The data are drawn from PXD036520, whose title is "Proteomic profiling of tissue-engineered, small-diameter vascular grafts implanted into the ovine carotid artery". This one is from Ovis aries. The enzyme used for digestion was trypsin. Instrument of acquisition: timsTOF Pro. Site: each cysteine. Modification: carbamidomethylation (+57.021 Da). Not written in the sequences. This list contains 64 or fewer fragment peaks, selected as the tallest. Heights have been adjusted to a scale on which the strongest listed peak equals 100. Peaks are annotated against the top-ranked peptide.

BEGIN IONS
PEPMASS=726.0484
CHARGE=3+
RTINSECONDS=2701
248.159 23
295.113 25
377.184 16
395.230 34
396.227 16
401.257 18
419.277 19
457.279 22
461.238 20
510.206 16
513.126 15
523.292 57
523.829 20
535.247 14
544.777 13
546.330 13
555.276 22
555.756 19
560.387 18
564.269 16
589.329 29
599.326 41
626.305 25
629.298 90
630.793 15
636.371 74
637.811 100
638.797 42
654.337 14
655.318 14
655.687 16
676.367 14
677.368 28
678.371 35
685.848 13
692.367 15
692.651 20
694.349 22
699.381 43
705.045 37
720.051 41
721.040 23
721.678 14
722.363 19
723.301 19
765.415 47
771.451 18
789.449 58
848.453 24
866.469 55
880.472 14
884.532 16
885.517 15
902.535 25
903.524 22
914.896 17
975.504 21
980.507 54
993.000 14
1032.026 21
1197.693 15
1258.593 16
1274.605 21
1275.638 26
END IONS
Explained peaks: [(248.16, "y2 +TK"), (395.23, "y3 +F"), (523.29, "y5 +GA"), (636.37, "y6 +L"), (765.42, "y7 +E"), (866.47, "y8 +T"), (980.51, "y9 +N"), (564.27, "y10++ +M[+15.9949]"), (1274.61, "y11 +F"), (637.81, "y11++"), (694.35, "y12++ +I"), (1032.03, "y18++"), (676.37, "b6"), (789.45, "b7 +L"), (902.54, "b8 +I"), (848.45, "y8-H2O"), (555.28, "y10-H2O++"), (555.76, "y10-NH3++"), (629.30, "y11-NH3++"), (685.85, "y12-NH3++"), (771.45, "b7-H2O"), (884.53, "b8-H2O"), (885.52, "b8-NH3"), (720.05, "parent-H2O+++"), (295.11, "internal FM[+15.9949]"), (377.18, "internal GAFT"), (461.24, "internal AEFL"), (510.21, "internal FM[+15.9949]NT")]
Best candidate: LSKAEFLIFM[+15.9949]NTELGAFTK
P(correct): 99%
Chemical formula: C101H158N22O29S | Calculated monoisotopic mass: 2175.1286 Da | Error: -2.4 ppm | Share of listed intensity explained: 56% | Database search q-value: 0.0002 | Order taken from the database: S2-F6, G15-A16, T18-K19